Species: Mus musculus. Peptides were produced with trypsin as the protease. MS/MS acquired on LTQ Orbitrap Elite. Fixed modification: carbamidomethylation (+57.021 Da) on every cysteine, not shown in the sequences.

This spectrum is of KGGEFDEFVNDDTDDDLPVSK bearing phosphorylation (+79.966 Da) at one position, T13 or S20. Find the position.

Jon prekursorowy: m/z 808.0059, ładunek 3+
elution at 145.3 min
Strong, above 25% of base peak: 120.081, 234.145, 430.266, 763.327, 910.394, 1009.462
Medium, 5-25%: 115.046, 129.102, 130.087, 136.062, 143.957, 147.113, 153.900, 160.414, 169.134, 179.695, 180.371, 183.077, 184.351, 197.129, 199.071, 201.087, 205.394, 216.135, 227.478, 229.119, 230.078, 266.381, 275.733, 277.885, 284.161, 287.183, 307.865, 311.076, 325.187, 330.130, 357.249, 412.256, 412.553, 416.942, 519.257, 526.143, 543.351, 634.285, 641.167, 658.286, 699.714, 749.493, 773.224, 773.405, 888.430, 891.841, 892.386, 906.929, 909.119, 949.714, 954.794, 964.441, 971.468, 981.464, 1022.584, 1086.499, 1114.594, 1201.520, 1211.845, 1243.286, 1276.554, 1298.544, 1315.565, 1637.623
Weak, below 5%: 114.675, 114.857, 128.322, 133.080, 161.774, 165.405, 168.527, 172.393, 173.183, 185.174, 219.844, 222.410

Modification site T13, peptide KGGEFDEFVNDDT(ph)DDDLPVSK. Agreement with y2 at 234.145, y4 at 430.266 and y5 at 543.351 is found for T13 but not for S20.

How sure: 99%
Marked peaks: 147.113 -> y1 +K, 234.145 -> y2 +S, 430.266 -> y4 +PV, 543.351 -> y5 +L, 773.405 -> y7 +DD, 888.430 -> y8 +D, 519.257 -> b5, 634.285 -> b6 +D, 763.327 -> b7 +E, 910.394 -> b8 +F, 1009.462 -> b9 +V, 129.102 -> y1-18, 130.087 -> y1-17, 216.135 -> y2-18, 412.256 -> y4-18, 971.468 -> y9-98, 1086.499 -> y10-98, 1201.520 -> y11-98, 1315.565 -> y12-98, 658.286 -> y12-98^2+, 892.386 -> b8-18, 981.464 -> a9, 169.134 -> int(PV-28), 197.129 -> int(PV), 229.119 -> int(DL), 230.078 -> int(ND), 284.161 -> int(PVS), 120.081 -> imm(F)